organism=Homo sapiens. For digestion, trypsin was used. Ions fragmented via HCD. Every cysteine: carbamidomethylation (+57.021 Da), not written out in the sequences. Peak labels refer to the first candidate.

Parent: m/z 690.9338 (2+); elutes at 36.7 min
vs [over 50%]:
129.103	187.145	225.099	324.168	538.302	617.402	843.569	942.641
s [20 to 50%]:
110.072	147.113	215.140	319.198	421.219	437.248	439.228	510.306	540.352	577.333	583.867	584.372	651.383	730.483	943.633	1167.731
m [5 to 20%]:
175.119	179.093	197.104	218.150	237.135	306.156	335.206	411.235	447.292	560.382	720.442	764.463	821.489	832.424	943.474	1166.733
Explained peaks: 110.072 [immonium H], 129.103 [y1-H2O], 147.113 [y1], 187.145 [a2], 197.104 [SH-CO internal], 215.140 [b2], 218.150 [y2], 225.099 [SH internal], 237.135 [HV internal], 306.156 [SHV-H2O internal], 319.198 [y3], 324.168 [SHV internal], 411.235 [a4], 421.219 [b4-H2O], 439.228 [b4], 447.292 [y4], 510.306 [a5], 538.302 [b5], 540.352 [y10(2+)], 560.382 [y5], 583.867 [y11(2+)], 617.402 [y6], 651.383 [b6], 730.483 [y7], 764.463 [b7], 821.489 [b8], 843.569 [y8], 942.641 [y9], 1166.733 [y11]
Top candidate: TISHVIIGLKTAK
Estimated confidence: confident
Modified residues: none
Elemental formula: C63H113N17O17
Precursor mass error: +2.2 ppm
Matched intensity: 84%
Bond coverage: 11 of 12
From protein: RuvB-like 1 (RUVBL1, Q9Y265)
Position in protein: 153-165
Species: Homo sapiens
Observed mass: 1379.853 Da